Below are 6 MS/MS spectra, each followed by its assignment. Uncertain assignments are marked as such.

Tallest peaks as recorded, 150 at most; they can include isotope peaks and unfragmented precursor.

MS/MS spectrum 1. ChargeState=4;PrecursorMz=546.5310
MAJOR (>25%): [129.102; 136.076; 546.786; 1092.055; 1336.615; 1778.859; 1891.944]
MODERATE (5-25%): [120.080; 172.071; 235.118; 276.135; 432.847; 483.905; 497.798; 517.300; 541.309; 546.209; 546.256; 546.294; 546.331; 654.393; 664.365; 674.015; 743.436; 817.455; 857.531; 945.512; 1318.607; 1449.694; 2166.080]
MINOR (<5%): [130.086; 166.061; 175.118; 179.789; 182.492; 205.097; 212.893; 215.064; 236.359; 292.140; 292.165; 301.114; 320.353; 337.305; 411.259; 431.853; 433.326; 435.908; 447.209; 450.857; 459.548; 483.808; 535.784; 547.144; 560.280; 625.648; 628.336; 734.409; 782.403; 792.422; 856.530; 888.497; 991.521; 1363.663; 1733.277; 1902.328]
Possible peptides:
1) YKITDIIGKEEGIGPENLR with a calcium ion in place of two protons (+37.947 Da); the site is not settled [25%]
Fragment ions:
mz,ion
175.118,y1
447.209,y8^2
1336.615,y12
1449.694,y13
483.905,y13^3
1778.859,y16
1891.944,y17
674.015,y18^3
292.165,b2
734.409,b6
1318.607,y12-H2O
1092.055,precursor^2
136.076,immonium Y

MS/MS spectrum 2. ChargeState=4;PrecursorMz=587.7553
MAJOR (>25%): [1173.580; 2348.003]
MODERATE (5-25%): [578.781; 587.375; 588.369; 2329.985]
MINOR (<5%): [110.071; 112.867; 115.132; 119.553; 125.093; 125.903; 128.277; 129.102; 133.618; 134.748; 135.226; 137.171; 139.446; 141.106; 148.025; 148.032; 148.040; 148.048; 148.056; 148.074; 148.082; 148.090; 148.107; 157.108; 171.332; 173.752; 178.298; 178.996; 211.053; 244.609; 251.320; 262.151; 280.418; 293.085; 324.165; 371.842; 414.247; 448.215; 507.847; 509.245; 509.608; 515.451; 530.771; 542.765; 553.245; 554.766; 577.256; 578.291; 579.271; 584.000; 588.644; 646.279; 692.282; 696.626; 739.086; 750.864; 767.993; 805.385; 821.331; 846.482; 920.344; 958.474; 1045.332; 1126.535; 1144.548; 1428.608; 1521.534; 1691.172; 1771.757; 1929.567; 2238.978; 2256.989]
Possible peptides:
1) RVSALNSVHC[Carbamidomethyl]EHVEDEGESR and a calcium ion in place of two protons (+37.947 Da), position not fixed by the fragments [30%]
Fragment ions:
mz,ion
262.151,y2
448.215,y4
577.256,y5
692.282,y6
821.331,y7
1521.534,y12
507.847,y12^3
414.247,b4
646.279,b11^2
1428.608,b12
1771.757,b15
157.108,y1-H2O
2348.003,precursor
110.071,immonium H

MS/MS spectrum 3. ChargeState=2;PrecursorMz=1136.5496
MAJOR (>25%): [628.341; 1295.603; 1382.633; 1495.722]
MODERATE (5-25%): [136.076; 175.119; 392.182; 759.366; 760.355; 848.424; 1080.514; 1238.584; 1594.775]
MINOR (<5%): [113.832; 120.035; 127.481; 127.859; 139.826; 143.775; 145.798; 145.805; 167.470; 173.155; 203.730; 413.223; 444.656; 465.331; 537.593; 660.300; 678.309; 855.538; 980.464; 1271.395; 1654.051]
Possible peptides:
1) DLYANTVLSGGTTM[Carbamidomethyl]YPGIADR [60%]
Fragment ions:
mz,ion
175.119,y1
628.341,y6
1080.514,y9
1238.584,y11
1295.603,y12
1382.633,y13
1495.722,y14
848.424,y16^2
392.182,b3
678.309,b6
660.300,b6-H2O
759.366,b7-H2O
760.355,b7-NH3
136.076,immonium Y

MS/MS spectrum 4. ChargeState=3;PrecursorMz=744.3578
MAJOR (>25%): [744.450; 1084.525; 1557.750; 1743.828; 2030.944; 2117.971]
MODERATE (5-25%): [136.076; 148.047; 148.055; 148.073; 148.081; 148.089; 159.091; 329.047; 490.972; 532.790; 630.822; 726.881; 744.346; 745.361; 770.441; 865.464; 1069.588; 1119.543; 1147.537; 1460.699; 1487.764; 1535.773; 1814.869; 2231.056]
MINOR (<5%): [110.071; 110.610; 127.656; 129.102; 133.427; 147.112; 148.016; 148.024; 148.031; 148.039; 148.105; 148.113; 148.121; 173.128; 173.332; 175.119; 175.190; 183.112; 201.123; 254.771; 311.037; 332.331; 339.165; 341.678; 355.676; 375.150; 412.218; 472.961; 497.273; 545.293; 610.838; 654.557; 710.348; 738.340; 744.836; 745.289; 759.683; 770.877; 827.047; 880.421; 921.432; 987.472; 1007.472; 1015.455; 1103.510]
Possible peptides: unknown

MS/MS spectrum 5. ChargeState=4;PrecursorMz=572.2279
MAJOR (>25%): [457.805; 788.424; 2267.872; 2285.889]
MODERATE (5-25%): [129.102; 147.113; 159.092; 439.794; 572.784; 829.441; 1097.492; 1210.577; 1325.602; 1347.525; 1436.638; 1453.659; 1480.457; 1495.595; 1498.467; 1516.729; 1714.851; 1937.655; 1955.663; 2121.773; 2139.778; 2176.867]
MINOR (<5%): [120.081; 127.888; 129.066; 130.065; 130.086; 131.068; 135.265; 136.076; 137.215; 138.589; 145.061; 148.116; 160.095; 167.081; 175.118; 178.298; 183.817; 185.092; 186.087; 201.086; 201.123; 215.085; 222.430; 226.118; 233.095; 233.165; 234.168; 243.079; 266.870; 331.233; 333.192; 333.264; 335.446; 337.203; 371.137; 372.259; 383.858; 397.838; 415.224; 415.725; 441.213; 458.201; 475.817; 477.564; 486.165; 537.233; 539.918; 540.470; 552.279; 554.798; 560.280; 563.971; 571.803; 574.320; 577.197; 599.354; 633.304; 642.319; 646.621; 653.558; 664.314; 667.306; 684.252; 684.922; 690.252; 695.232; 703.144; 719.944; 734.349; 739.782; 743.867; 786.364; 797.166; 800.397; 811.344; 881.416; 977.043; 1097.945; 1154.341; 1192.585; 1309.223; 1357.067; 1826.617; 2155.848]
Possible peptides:
1) EC[Carbamidomethyl]C[Carbamidomethyl]HGDLLEC[Carbamidomethyl]ADDRADLAK with a calcium ion in place of two protons (+37.947 Da); the site is not settled [40%]
Fragment ions:
mz,ion
147.113,y1
331.233,y3
337.203,y6^2
788.424,y7
797.166,b6
1498.467,b12
1955.663,b16
690.252,b17^3
2139.778,b18
129.102,y1-H2O
130.086,y1-NH3
201.123,y2-NH3
1480.457,b12-H2O
1937.655,b16-H2O
2121.773,b18-H2O
2285.889,precursor
458.201,ADDR internal
148.116,y1 13C

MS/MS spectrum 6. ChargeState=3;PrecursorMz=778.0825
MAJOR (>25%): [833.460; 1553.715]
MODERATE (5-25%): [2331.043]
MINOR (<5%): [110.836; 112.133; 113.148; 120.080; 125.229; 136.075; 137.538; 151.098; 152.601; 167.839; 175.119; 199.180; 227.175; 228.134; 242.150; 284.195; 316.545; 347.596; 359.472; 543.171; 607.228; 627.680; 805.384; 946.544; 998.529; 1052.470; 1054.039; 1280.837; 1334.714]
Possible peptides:
1) IIGLDQVAGMSETALPGAFK[Carbamidomethyl]TR [35%]
Fragment ions:
mz,ion
175.119,y1
833.460,y7
946.544,y8
1334.714,y12
227.175,b2
284.195,b3
998.529,b10
199.180,a2
228.134,VAG internal
120.080,immonium F

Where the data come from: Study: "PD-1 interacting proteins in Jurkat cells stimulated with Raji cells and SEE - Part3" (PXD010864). The analysed material came from Homo sapiens. Affinity purification-mass spectrometry of Twin-Strep-tagged PD-1 expressed in Jurkat T cells to define the PD-1 interactome after contact with Raji B cells, with or without PD-L1 and the superantigen SEE. Cells were lysed before or 2 and 5 min after contact, with untagged PD-1 Jurkat cells as specificity controls, in three biological replicates. The runs here are peak lists from data-dependent runs used for spectral library building. Digest: trypsin. Acquisition was done on Orbitrap Fusion Lumos. Fragment m/z values are singly charged equivalents where a charge could be assigned, and as recorded otherwise.